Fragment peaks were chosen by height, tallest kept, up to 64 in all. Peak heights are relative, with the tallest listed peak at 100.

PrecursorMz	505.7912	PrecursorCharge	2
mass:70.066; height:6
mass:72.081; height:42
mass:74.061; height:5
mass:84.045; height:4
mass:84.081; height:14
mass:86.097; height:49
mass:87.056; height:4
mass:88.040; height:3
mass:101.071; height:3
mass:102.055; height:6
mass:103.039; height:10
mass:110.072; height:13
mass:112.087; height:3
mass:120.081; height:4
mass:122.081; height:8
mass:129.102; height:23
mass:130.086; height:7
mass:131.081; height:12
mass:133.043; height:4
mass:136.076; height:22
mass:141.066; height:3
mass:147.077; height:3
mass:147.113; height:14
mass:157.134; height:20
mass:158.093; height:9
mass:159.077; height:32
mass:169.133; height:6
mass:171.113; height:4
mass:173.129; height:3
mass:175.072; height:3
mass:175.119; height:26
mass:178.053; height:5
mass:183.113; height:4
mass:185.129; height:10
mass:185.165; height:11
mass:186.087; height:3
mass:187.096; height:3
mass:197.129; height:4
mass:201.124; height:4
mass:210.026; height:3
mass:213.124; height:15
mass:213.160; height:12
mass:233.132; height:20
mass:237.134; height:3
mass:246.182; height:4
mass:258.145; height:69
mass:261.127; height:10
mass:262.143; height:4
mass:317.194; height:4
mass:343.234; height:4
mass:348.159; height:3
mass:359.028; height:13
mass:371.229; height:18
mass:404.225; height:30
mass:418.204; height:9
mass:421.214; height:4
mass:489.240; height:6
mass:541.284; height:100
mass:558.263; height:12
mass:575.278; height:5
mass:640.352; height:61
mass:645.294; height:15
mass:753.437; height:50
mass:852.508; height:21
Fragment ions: 72.081: V immonium; 86.097: L/I immonium; 110.072: H immonium; 112.087: R-NH3 immonium; 131.081: a2; 141.066: b2-H2O; 158.093: y1-NH3; 159.077: b2; 171.113: internal-AV; 175.119: y1; 185.165: internal-VL-CO; 213.160: internal-VL; 237.134: internal-VH; 258.145: b3; 262.143: y5-H2O++; 317.194: y3; 343.234: a4; 371.229: b4; 404.225: y4; 541.284: y5; 640.352: y6; 753.437: y7; 852.508: y8
Possible sequences: {"SAVLVHSAAR": "very strong, 99%"}
Modifications: none; Molecular formula: C43H75N15O13; Monoisotopic mass: 1009.5669 Da; Intensity explained: 64%; Cleavages seen: 7 of 9; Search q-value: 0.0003; Protein's organism: Saccharomyces cerevisiae

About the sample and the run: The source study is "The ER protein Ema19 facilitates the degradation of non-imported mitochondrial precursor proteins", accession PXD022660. The study covers Chlamydomonas reinhardtii and Saccharomyces cerevisiae. Sample details: material: cell lysate; medium: full medium with 2% glucose; extract: GFP-Trap co-immunoprecipitation, on-bead tryptic digest. Cleaved with trypsin. The instrument was Q Exactive HF. Peaks come from MaxQuant's processed lists, in which most multiply charged fragments are given as 1+.